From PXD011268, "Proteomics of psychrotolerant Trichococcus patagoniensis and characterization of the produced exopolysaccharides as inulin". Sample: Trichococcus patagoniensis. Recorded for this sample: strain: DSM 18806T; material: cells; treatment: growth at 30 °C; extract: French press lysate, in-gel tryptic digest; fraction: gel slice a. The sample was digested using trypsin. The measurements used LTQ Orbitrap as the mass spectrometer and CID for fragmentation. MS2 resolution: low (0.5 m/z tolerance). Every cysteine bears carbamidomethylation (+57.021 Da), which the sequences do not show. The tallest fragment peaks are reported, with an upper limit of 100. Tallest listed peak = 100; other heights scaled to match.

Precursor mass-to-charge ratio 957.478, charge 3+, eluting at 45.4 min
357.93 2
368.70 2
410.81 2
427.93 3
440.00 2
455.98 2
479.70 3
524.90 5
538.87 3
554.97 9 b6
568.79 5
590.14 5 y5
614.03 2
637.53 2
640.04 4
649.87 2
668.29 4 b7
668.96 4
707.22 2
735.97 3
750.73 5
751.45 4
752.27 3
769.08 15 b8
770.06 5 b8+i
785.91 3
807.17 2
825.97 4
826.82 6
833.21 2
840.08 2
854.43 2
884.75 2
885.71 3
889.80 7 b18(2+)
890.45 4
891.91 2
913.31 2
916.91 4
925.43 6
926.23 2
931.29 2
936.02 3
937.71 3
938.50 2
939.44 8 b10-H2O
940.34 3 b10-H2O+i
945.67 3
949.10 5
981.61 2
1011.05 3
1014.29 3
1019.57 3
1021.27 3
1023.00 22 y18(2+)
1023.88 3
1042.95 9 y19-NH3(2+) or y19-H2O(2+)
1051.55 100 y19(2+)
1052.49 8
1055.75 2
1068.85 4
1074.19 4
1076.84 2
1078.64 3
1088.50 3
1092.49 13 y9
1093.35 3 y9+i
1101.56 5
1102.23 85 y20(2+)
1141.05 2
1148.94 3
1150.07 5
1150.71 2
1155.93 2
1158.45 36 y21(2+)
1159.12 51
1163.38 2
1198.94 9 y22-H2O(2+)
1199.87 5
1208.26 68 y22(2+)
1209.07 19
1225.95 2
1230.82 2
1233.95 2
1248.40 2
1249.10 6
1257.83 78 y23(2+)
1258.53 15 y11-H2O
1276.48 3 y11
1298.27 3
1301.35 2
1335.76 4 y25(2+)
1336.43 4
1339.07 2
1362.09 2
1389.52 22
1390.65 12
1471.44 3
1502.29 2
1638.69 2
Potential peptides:
1. AEGVVVLTGMNTEVGHIANM[Oxidation]LQNAEEK (confidence 99%)
Chemical formula: C120H200N34O43S2; Calculated mass: 2869.3950 Da; Share of listed intensity explained: 60%; From protein: P-type Ca(2+) transporter (C8U37_10563, A0A2T5IMW7); Position in protein: 210-236; Neutral mass: 2869.412 Da; Residues whose order the peaks leave open: A1-E2, G3-V4, M10-H16, I17-A18, N19-Q22, N23-K27